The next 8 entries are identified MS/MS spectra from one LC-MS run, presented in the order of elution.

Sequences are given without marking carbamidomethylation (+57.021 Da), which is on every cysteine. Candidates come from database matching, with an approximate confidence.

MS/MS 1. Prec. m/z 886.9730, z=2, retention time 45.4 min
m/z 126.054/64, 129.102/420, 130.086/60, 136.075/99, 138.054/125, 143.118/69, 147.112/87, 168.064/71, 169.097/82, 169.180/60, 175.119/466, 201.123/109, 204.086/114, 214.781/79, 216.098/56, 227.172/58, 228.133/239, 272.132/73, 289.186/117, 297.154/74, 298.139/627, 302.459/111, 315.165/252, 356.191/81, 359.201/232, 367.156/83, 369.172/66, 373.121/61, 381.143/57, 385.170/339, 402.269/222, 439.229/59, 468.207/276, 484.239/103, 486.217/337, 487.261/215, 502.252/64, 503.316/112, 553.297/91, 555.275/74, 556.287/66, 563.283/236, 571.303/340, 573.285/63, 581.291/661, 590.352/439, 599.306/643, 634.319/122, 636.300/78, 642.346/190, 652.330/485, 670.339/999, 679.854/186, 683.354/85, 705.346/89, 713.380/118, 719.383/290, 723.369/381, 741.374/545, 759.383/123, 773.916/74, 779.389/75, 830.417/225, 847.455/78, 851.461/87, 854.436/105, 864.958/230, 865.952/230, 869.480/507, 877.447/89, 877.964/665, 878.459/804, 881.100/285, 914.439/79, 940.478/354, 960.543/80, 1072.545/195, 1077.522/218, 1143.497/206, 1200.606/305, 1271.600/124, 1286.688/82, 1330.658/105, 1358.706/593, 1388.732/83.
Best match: VQQTVQEIFGRQPSR [0.99]
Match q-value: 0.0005
Interpreted peaks:
175.119,y1
228.133,b2
356.191,b3
359.201,y3
439.229,b4-18
487.261,y4
683.354,y6-17
830.417,y7-17
847.455,y7
877.964,precursor-18^2+
878.459,precursor-17^2+
960.543,y8
1072.545,y9-17
1200.606,y10-17
1286.688,b11

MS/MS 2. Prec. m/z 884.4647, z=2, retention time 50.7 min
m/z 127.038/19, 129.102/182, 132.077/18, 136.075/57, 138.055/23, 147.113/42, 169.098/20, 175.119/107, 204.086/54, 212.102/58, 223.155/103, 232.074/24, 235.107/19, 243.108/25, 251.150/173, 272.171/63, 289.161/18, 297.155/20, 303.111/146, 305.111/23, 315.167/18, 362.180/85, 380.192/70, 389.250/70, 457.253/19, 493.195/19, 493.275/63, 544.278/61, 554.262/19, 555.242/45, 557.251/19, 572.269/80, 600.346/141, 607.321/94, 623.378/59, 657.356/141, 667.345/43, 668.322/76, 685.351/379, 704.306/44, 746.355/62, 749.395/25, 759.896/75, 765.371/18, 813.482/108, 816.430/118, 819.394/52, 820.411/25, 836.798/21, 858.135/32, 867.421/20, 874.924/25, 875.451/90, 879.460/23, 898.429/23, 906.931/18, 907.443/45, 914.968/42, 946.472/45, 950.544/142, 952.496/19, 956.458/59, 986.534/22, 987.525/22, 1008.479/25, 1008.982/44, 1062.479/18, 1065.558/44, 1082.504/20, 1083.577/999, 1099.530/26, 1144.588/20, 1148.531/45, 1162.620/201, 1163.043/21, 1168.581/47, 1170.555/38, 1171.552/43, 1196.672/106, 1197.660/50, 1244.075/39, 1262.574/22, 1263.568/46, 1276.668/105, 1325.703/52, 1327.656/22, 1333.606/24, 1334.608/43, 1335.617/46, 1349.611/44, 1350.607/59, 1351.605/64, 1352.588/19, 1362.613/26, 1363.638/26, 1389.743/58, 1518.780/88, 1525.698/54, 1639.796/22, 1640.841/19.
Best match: KGEQEIPGLTDTNIPR [0.99]
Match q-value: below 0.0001
Interpreted peaks:
169.098,b2-17
175.119,y1
272.171,y2
297.155,b3-18
315.167,b3
554.262,b5-18
555.242,b5-17
572.269,b5
600.346,y5
657.356,a6
667.345,b6-18
668.322,b6-17
685.351,b6
765.371,b7-17
816.430,y7
820.411,y15^2+
875.451,precursor-18^2+
952.496,b9
986.534,y9
1065.558,y10-18
1083.577,y10
1168.581,b11
1196.672,y11
1325.703,y12
1639.796,y15
Likely interfering peptide: HLEINPDHPVIDTLR/2 at m/z 884.97, with b2 251.150, b3 380.192, y3 389.250, b4 493.275, b5 607.321, y7 813.482, b7 819.394, y8 950.544, b8 956.458, y10 1162.620, y11 1276.668, y12 1389.743, y13 1518.780

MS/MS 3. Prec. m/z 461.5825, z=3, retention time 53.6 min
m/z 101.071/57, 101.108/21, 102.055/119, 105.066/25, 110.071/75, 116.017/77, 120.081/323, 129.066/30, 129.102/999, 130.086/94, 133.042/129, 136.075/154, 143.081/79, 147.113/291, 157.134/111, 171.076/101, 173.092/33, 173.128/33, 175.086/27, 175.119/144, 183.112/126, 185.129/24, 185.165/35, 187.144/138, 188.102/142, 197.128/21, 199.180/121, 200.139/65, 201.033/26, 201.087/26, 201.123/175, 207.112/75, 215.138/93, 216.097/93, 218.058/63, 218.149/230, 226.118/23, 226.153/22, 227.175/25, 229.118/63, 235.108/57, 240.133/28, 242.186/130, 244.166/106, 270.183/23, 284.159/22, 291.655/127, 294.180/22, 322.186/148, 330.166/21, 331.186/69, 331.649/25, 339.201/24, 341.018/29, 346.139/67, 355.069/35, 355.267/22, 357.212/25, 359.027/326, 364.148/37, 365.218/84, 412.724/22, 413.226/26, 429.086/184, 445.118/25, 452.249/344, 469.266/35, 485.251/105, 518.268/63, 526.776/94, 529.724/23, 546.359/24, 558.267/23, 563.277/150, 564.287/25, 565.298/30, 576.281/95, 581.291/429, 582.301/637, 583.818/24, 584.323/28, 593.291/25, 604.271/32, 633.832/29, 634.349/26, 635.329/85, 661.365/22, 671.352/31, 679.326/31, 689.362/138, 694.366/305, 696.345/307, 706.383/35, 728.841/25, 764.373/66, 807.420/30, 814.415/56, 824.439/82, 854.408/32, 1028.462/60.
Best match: IKLSSCLESFAK [0.99]
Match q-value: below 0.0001
Interpreted peaks:
101.108,imm(K)
102.055,imm(E)
120.081,imm(F)
129.102,y1-18
130.086,y1-17
133.042,imm(C(cam))
147.113,y1
183.112,y3^2+
200.139,y2-18
201.123,y2-17
218.149,y2
242.186,b2
330.166,LES internal
346.139,ESF-18 internal
355.267,b3
364.148,ESF internal
365.218,y3
452.249,y4
563.277,y5-18
581.291,y5
635.329,y11^2+
661.365,a6
671.352,b6-18
689.362,b6
694.366,y6
854.408,y7
1028.462,y9

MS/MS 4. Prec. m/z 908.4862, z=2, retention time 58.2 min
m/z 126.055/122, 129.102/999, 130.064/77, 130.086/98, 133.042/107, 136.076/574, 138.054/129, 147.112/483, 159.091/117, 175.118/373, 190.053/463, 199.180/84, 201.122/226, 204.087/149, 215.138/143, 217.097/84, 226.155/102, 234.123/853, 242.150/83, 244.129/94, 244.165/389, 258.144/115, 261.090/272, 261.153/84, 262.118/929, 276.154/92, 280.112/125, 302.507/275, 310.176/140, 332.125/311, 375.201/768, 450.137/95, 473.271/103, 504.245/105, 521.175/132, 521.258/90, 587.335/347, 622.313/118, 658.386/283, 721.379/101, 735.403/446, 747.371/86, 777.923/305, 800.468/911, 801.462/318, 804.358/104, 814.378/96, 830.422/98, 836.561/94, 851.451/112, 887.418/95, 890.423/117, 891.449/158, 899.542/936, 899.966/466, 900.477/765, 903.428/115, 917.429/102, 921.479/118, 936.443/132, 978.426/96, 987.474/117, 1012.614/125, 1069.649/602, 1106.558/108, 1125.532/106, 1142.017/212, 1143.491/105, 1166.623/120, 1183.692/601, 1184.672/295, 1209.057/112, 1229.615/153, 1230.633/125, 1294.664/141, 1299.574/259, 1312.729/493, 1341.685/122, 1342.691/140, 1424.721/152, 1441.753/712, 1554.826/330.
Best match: NFLEENGIVGRPTLEK [0.99]
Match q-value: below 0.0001
Interpreted peaks:
129.102,y1-18
130.086,y1-17
147.112,y1
215.138,TL internal
234.123,a2
258.144,y2-18
262.118,b2
276.154,y2
375.201,b3
504.245,b4
587.335,y5
721.379,y13^2+
777.923,y14^2+
800.468,y7
804.358,b7
851.451,y15^2+
899.542,y8
899.966,precursor-17^2+
917.429,b8
1012.614,y9
1069.649,y10
1183.692,y11
1229.615,b11
1312.729,y12
1424.721,y13-17
1441.753,y13
1554.826,y14

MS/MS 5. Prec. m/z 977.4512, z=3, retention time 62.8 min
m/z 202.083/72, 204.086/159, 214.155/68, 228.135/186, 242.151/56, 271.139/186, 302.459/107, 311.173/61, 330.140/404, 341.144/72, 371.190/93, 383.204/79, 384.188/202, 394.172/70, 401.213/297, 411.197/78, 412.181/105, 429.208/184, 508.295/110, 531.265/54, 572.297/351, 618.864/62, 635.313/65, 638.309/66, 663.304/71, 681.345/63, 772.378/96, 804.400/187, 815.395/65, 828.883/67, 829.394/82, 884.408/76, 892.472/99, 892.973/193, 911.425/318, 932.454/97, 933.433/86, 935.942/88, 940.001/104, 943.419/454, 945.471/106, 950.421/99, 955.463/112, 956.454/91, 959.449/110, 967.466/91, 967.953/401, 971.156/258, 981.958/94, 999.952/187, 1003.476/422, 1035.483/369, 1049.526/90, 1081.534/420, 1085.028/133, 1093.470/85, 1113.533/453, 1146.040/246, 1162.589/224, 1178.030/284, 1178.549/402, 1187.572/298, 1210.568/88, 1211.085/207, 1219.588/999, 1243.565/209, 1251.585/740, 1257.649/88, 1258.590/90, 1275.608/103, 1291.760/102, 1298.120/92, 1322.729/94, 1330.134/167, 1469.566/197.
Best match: ASNGVFEGVAIGGDRYPGTTFM[Oxidation]DHIM[Oxidation]R [0.90]
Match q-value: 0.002
Interpreted peaks:
228.135,GVA internal
242.151,AIG internal
271.139,NGV internal
330.140,b4
401.213,a5
411.197,b5-18
412.181,b5-17
429.208,b5
508.295,y4-64
572.297,y4
828.883,y13^2+
911.425,y16-64^2+
932.454,b10
943.419,y16^2+
999.952,y17^2+
1003.476,y18-64^2+
1035.483,y18^2+
1085.028,y19^2+
1113.533,y20^2+
1146.040,y21-64^2+
1178.030,y21^2+
1219.588,y22-64^2+
1251.585,y22^2+

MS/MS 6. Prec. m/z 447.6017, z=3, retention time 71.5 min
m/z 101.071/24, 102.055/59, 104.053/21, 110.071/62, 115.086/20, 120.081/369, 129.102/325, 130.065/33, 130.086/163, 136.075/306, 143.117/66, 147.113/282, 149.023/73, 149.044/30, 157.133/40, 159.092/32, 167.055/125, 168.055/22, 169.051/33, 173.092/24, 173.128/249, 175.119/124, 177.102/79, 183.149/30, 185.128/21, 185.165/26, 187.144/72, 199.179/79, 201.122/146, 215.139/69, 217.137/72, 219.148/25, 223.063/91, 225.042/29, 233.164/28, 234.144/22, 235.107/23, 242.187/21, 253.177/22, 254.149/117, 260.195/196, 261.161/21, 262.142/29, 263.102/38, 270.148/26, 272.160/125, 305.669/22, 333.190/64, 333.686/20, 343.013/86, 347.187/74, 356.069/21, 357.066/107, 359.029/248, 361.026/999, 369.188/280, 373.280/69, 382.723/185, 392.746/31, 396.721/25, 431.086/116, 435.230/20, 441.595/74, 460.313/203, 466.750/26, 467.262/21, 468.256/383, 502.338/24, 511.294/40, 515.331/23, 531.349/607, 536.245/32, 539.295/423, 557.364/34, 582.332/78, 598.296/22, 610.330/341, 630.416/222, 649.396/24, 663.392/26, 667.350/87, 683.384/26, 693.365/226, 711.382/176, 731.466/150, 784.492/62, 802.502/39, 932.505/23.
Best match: RPDVAATVASLLK [0.99]
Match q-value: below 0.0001
Interpreted peaks:
129.102,y1-18
130.086,y1-17
147.113,y1
173.092,AT internal
173.128,TV-28 internal
187.144,y3^2+
201.122,TV internal
242.187,y2-18
254.149,ATV-18 internal
260.195,y2
270.148,b5^2+
272.160,ATV internal
305.669,b6^2+
347.187,b7-18^2+
369.188,b3
373.280,y3
392.746,y8-18^2+
396.721,b8-18^2+
441.595,precursor-18^3+
460.313,y4
468.256,b4
511.294,a5
531.349,y5
539.295,b5
582.332,a6
610.330,b6
630.416,y6
683.384,a7
693.365,b7-18
711.382,b7
731.466,y7
784.492,y8-18
802.502,y8

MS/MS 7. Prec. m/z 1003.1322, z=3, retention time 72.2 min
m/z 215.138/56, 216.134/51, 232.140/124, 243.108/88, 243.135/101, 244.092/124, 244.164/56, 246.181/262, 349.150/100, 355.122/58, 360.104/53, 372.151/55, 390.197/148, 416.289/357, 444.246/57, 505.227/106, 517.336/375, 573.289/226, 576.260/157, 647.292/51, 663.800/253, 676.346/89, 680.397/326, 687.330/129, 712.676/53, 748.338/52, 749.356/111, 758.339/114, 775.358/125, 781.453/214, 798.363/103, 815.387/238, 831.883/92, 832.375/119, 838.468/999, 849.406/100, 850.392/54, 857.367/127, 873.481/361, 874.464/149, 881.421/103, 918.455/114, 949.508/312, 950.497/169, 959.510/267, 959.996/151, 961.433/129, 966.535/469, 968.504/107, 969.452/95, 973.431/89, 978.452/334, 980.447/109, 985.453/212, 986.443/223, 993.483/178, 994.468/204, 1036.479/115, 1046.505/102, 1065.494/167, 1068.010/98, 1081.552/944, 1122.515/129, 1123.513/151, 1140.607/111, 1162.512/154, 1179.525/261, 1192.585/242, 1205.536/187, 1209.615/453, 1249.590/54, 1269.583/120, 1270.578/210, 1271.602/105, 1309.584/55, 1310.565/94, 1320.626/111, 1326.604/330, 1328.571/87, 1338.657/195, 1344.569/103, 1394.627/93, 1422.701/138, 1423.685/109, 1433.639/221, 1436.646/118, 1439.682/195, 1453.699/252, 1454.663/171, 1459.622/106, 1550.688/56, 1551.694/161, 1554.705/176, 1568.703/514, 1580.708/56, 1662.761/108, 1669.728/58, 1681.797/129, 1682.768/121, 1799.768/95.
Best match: SKDLENQYSNFLDDEQDQGTYTGLVK [0.99]
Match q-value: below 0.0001
Interpreted peaks:
215.138,LE-28 internal
216.134,b2
243.108,NQ internal
243.135,LE internal
244.092,EN internal
246.181,y2
349.150,SNF internal
360.104,DDE internal
372.151,ENQ internal
416.289,y4
444.246,b4
517.336,y5
573.289,b5
663.800,b11^2+
680.397,y6
687.330,b6
781.453,y7
798.363,b7-17
815.387,b7
838.468,y8
949.508,y9-17
961.433,b8-17
966.535,y9
978.452,b8
1065.494,b9
1081.552,y10
1162.512,b10-17
1179.525,b10
1192.585,y11-17
1209.615,y11
1309.584,b11-17
1320.626,y12-18
1326.604,b11
1338.657,y12
1436.646,y13-17
1439.682,b12
1453.699,y13
1550.688,y14-18
1551.694,y14-17
1554.705,b13
1568.703,y14
1669.728,b14
1681.797,y15

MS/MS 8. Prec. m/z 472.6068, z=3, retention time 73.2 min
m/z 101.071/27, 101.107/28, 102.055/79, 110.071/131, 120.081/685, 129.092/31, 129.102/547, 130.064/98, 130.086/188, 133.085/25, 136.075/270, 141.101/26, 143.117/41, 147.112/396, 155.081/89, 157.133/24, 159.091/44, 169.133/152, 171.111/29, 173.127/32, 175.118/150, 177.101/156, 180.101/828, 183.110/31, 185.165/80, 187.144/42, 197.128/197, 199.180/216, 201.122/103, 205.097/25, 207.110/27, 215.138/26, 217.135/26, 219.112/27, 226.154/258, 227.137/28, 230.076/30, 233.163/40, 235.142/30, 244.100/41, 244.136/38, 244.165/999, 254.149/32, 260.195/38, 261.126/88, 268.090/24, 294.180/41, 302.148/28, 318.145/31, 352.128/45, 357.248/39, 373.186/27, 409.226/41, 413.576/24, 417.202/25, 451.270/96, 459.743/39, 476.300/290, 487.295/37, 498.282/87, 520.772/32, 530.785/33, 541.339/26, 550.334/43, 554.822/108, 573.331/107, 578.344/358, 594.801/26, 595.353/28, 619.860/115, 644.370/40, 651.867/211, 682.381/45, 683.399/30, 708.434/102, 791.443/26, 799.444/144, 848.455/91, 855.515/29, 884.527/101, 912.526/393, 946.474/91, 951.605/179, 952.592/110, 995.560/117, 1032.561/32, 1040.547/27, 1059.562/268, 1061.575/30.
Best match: LM[Oxidation]GFPDRLLLPK [0.99]
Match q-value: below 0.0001
Interpreted peaks:
101.107,imm(K)
120.081,imm(F)
129.102,y1-18
130.086,y1-17
147.112,y1
197.128,b2-64
226.154,y2-18
227.137,y2-17
244.165,y2
254.149,b3-64
261.126,b2
302.148,GFP internal
318.145,b3
357.248,y3
417.202,b7^2+
451.270,precursor-64^3+
476.300,y8^2+
578.344,y10^2+
595.353,PDRLL internal
619.860,y11-64^2+
651.867,y11^2+
708.434,PDRLLL internal
946.474,b8
951.605,y8
995.560,b9-64
1059.562,b9

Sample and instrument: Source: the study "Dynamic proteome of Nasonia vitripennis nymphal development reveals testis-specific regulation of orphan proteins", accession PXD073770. The specimen is from Nasonia vitripennis. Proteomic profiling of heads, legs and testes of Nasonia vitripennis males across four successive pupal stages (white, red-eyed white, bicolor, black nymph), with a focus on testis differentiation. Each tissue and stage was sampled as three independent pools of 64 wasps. Proteins were digested with trypsin. The mass spectrometer was Q Exactive HF.